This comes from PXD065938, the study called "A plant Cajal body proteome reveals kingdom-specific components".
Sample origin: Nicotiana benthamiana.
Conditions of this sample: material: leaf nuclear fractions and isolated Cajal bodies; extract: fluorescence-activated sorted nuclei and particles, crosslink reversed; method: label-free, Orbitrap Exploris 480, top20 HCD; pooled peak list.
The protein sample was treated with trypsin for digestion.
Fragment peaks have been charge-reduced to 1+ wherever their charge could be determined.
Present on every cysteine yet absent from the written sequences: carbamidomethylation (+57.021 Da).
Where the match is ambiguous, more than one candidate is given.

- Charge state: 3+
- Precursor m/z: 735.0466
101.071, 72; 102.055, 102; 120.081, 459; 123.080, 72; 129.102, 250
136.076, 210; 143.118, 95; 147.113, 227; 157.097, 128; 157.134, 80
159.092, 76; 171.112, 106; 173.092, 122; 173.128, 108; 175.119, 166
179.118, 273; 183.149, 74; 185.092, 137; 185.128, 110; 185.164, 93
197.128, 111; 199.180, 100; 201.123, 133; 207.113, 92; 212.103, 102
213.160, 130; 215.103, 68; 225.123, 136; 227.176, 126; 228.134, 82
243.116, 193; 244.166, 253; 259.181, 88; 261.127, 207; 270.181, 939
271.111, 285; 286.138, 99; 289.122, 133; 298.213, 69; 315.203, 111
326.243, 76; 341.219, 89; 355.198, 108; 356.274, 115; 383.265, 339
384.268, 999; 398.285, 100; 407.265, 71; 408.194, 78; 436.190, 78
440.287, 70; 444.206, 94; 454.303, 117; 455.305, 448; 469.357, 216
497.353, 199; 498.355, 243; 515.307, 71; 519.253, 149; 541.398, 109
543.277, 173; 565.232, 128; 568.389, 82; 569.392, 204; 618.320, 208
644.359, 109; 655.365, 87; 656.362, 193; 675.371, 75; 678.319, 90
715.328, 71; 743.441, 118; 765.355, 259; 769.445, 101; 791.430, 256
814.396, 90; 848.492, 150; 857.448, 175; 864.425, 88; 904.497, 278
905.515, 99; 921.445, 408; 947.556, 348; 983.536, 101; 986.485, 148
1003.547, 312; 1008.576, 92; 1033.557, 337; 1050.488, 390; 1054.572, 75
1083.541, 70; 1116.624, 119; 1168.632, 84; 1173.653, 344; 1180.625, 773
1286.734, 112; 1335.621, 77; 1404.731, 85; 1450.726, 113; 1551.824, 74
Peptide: LSDGAVLIVDAVEGVM(+15.99)VNTER
Estimated confidence: secure
Precursor error: -1.0 ppm
Bond coverage: 15 of 20
Precursor neutral mass: 2202.118 Da
Peak identities: 175.119: y1 +R | 519.253: y4 +NTE | 618.320: y5 +V | 765.355: y6 +M(+15.99) | 864.425: y7 +V | 921.445: y8 +G | 1050.488: y9 +E | 1335.621: y12 +DAV | 201.123: b2 +LS | 444.206: b5 +DGA | 543.277: b6 +V | 656.362: b7 +L | 769.445: b8 +I | 983.536: b10 +VD | 1054.572: b11 +A | 857.448: y8-CH4SO | 986.485: y9-CH4SO | 173.128: a2 | 102.055: imm. E